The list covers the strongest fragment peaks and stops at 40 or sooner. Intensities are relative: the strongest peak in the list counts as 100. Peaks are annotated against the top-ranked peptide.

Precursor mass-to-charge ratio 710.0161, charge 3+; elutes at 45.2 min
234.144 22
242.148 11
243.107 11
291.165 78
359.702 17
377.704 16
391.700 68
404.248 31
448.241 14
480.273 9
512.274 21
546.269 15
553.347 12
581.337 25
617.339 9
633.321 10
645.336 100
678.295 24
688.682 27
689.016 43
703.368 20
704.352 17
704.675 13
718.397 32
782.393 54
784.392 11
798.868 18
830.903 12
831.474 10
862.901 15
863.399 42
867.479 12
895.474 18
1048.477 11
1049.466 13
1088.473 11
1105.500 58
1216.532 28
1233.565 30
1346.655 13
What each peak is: y2 +SK (234.14), y3 +G (291.17), y4 +I (404.25), y7 +GNQ (703.37), y8 +C[+57.0215] (863.40), y10 +GQ (1048.48), y11 +G (1105.50), y12 +Q (1233.57), b4 (546.27), b5 +V (645.34), b6 +H (782.39), b6^2+ (391.70), b7 +I (895.47), b7^2+ (448.24), b8^2+ +Q (512.27), b11^2+ +GGQ (633.32), b14^2+ +C[+57.0215]GN (798.87), b15^2+ +Q (862.90), y11-NH3 (1088.47), y12-NH3 (1216.53), b5-CH4SO (581.34), b6-CH4SO (718.40), b7-CH4SO (831.47), a5 (617.34), a7 (867.48), p-CH4SO^3+ (688.68), int. IQ (242.15), int. NQ (243.11), p-CH4SO^3+ isotope (689.02)
Match: M[+15.9949]REIVHIQGGQC[+57.0215]GNQIGSK - 0.99
Modified residues: oxidation on M1 and carbamidomethylation on C12
Formula: C86H146N30O29S2
Calculated monoisotopic mass: 2127.0313 Da
Mass error: -2.3 ppm
Bond coverage: 12 of 18
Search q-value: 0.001
Precursor neutral mass: 2127.026 Da
Order taken from the database: M1-I4, G10-Q11, G13-N14, S18-K19

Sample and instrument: Enzyme: trypsin. Instrument used: Q Exactive.